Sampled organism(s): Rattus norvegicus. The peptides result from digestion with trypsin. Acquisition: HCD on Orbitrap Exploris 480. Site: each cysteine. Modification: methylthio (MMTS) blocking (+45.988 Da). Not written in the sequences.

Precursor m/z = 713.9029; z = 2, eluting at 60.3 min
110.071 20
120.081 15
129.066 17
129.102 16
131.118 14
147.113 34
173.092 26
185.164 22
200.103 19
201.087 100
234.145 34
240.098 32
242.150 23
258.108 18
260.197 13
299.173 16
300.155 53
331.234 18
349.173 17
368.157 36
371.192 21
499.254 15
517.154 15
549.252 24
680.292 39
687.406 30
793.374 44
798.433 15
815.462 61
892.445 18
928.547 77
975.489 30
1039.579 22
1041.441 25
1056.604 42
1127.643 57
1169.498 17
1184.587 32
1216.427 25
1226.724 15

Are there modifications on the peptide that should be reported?
No.

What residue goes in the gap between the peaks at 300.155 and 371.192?
The match is alanine (A): gap 71.037, residue mass 71.037.

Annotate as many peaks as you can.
[(201.087, "b2"), (928.547, "y8"), (815.462, "y7"), (1127.643, "y10"), (300.155, "b3"), (1056.604, "y9"), (147.113, "y1"), (240.098, "internal QE-H2O"), (687.406, "y6"), (173.092, "a2"), (242.150, "internal QL"), (1039.579, "y9-NH3"), (371.192, "b4"), (200.103, "internal AQ"), (258.108, "internal QE"), (331.234, "y3"), (299.173, "internal VAQ"), (129.102, "y1-H2O"), (798.433, "y7-NH3"), (499.254, "b5"), (260.197, "y2")]

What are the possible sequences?
AEVAQLQEQVALK [99%]

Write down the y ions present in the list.
y1, y2, y3, y6, y7, y8, y9 and y10.

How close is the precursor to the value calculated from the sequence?
The calculated m/z comes out at 713.8986, for an error of +6.0 ppm.

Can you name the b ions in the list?
b2, b3, b4 and b5.

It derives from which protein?
PPFIA binding protein 2 (Ppfibp2, A0A8I5ZVX1), residues 299 to 311 (other genes whose proteins hold it: 1).